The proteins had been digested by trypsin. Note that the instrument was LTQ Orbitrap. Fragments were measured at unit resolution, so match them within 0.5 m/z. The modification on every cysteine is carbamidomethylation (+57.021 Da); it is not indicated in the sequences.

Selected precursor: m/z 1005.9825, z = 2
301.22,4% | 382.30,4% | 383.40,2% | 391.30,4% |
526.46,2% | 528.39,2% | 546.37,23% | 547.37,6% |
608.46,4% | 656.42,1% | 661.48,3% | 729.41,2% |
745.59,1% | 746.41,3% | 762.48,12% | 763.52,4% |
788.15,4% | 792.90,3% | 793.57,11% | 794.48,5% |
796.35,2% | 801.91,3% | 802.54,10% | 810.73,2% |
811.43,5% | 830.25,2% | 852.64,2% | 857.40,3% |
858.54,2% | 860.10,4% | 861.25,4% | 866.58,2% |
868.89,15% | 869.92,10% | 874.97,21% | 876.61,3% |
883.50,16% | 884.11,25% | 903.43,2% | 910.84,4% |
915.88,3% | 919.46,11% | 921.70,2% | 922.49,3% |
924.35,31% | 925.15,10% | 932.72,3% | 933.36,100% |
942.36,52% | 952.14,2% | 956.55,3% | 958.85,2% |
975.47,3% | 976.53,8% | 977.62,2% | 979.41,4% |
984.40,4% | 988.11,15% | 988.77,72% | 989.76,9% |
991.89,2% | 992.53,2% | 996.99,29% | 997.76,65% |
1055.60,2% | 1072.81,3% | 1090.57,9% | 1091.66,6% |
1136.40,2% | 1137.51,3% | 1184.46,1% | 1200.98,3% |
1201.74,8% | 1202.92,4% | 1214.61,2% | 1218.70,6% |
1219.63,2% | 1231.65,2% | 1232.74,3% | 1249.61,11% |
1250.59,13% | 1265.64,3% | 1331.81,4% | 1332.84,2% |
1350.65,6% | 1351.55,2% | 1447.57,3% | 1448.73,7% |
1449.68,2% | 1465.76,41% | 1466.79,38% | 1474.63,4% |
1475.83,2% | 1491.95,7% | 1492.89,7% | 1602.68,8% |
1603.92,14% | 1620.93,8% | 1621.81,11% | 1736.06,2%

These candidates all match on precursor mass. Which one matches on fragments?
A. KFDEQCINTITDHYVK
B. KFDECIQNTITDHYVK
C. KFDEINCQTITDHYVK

B. Matching b and y ions: 23 for A, 26 for B and 21 for C.

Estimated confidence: confident, 99%
Labelled peaks: 528.39 y4-H2O | 546.37 y4 | 547.37 y4 M+1 | 661.48 y5 | 746.41 y12++ | 762.48 y6 | 763.52 y6 M+1 | 793.57 b6 or b13-NH3++ | 868.89 y14++ | 883.50 b14++ | 903.43 b7-H2O | 933.36 b15++ or y15-H2O++ | 942.36 y15++ | 976.53 y8 | 977.62 y8 M+1 | 996.99 precursor-H2O++ | 1090.57 y9 | 1091.66 y9 M+1 | 1201.74 y10-NH3 | 1202.92 y10-NH3 M+1 | 1218.70 y10 | 1219.63 y10 M+1 | 1231.65 b10-H2O | 1232.74 b10-NH3 | 1249.61 b10 | 1331.81 y11 | 1350.65 b11 | 1351.55 b11 M+1 | 1448.73 b12-NH3 | 1449.68 b12-NH3 M+1 | 1465.76 b12 | 1466.79 b12 M+1 | 1602.68 b13 | 1620.93 y13